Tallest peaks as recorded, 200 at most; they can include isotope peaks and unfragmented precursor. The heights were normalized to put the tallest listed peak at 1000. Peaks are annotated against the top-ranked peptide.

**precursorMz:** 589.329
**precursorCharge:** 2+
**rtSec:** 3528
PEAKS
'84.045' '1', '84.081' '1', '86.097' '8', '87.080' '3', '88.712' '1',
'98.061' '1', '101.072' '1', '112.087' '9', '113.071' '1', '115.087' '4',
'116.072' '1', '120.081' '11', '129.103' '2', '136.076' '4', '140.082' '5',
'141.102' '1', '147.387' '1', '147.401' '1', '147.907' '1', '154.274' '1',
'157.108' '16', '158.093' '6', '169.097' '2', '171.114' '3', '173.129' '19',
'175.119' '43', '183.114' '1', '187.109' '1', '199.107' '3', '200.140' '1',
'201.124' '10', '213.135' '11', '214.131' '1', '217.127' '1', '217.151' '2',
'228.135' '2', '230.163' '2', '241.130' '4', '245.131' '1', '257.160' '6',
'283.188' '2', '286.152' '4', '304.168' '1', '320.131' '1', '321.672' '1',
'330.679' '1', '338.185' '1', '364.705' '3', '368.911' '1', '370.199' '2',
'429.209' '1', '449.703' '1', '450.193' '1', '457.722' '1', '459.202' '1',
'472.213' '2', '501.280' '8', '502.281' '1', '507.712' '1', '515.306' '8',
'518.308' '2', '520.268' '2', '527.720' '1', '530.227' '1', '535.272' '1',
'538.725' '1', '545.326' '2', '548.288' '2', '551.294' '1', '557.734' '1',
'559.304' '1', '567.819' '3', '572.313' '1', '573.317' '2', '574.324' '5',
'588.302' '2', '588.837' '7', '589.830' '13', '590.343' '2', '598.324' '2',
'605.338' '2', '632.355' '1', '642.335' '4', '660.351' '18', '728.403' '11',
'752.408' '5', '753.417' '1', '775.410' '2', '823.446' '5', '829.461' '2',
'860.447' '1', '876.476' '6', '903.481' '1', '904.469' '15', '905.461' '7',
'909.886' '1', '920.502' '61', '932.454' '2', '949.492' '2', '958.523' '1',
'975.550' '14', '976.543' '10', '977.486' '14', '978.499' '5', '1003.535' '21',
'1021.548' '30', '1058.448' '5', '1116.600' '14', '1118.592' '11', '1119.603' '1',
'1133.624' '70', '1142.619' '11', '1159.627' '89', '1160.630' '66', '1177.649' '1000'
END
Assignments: 112.087: immonium R-NH3 | 120.081: immonium F | 157.108: y1-H2O | 158.093: y1-NH3 | 175.119: y1 | 230.163: a2 | 241.130: b2-NH3 | 257.160: y2-NH3 | 321.672: b6-H2O++ | 330.679: b6++ | 338.185: b3-NH3 | 370.199: b7-H2O++ | 501.280: y4-NH3 | 502.281: y4-NH3 isotope | 518.308: y4 | 573.317: b5 | 605.338: y5 | 632.355: a6 | 642.335: b6-H2O | 660.351: b6 | 752.408: y6 | 753.417: y6 isotope | 823.446: y7 | 876.476: a8 | 903.481: y8-NH3 | 904.469: b8 | 920.502: y8 | 1003.535: b9 | 1021.548: y9 | 1177.649: precursor
Assignment: RTPAFSPFVR - very likely
Theoretical neutral mass: 1176.6404 Da
Bonds covered: 8 of 9
Species: Homo sapiens

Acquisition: Biological source: Homo sapiens. Recorded for this sample: extract: MHC class I immunoprecipitated peptides. The peptides were measured without protease digestion. The mass spectrometer used for acquisition was orbitrap.